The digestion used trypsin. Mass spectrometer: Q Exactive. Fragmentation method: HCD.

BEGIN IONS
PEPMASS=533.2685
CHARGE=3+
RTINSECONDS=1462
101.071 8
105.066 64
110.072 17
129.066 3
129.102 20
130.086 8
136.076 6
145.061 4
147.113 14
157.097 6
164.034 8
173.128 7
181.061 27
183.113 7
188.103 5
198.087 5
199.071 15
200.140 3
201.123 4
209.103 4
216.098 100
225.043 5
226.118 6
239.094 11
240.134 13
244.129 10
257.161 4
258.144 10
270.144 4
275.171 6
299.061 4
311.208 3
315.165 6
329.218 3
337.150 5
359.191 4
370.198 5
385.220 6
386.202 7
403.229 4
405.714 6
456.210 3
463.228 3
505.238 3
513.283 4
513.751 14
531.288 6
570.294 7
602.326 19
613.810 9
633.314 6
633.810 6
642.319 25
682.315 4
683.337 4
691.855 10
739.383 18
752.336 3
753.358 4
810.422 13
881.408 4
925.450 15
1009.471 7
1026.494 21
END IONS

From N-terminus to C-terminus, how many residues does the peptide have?
The peptide is 15 residues long.

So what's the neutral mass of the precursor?
Using (m/z − 1.00728) × 3, the mass is 1596.784 Da.

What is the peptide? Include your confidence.
SQVGSLTDAHAQQQK - near certain, 99%

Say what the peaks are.
216.098 [b2]; 642.319 [y12++]; 1026.494 [y9]; 129.102 [y1-H2O]; 602.326 [y5]; 739.383 [y6]; 110.072 [imm(H)]; 199.071 [b2-NH3]; 925.450 [y8]; 147.113 [y1]; 513.751 [y9++]; 810.422 [y7]; 691.855 [y13++]; 258.144 [y2-NH3]; 244.129 [int. VGS]; 613.810 [y11++]; 101.071 [imm(Q)]; 130.086 [y1-NH3]; 173.128 [int. SL-CO]; 1009.471 [y9-NH3]; 570.294 [y10++]; 183.113 [int. SL-H2O]; 386.202 [y3-NH3]; 157.097 [int. VG]; 405.714 [y7++]; 633.810 [y12-NH3++]; 226.118 [int. VGS-H2O]; 385.220 [y3-H2O]; 315.165 [b3]; 275.171 [y2]; 633.314 [y12-H2O++]; 531.288 [y4]; 188.103 [a2]; 198.087 [b2-H2O]; 370.198 [y6++]; 201.123 [int. SL]; 683.337 [y13-NH3++]; 209.103 [int. AH]; 257.161 [y2-H2O]; 145.061 [int. GS]; 403.229 [y3]; 359.191 [int. GSLT]; 463.228 [y8++]; 505.238 [y9-NH3++]

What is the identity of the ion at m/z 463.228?
The peak at m/z 463.228 is assigned to y8++, which represents the last 8 residues (DAHAQQQK), charge 2+.